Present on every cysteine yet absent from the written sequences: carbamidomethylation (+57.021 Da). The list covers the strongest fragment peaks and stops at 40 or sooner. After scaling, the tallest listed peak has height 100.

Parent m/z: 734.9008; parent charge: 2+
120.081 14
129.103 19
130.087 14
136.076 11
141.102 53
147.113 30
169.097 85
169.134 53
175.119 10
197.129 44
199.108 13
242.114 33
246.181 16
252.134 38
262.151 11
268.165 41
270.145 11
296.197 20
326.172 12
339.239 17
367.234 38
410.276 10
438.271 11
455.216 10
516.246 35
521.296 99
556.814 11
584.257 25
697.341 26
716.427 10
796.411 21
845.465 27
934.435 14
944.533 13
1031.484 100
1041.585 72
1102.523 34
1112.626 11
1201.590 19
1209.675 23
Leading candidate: ASTPAPVEEEIVVK
P(correct): 99%
Modifications: none
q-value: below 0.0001
Protein: Nucleolar protein 16 (CELE_F49E2.5, A0A4V0IKJ7)
Position in protein: 167-180
Stretches of unproven order: A1-T3, E9-V12
Labelled peaks: 129.103 y1-H2O | 130.087 y1-NH3 | 147.113 y1 | 242.114 b3-H2O | 246.181 y2 | 252.134 int(TPA-H2O) | 270.145 int(TPA) | 326.172 int(PVE) | 455.216 int(PVEE) | 521.296 y9++ | 556.814 y10++ | 584.257 int(PVEEE) | 697.341 int(PVEEEI) | 716.427 y6 | 845.465 y7 | 944.533 y8 | 1041.585 y9 | 1112.626 y10 | 1209.675 y11
Likely interfering peptide: APVVAPPMSEVESR (2+), giving 169.097 b2 | 175.119 y1 | 262.151 y2 | 268.165 b3 | 367.234 b4 | 438.271 b5 | 934.435 y8 | 1031.484 y9 | 1102.523 y10 | 1201.590 y11

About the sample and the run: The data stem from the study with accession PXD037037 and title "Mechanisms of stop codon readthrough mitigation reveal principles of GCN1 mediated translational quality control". The study covers Caenorhabditis elegans and Homo sapiens. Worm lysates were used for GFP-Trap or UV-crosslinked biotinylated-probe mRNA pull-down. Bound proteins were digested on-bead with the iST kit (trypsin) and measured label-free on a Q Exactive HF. Digest: trypsin. Which instrument and fragmentation? Q Exactive HF and HCD.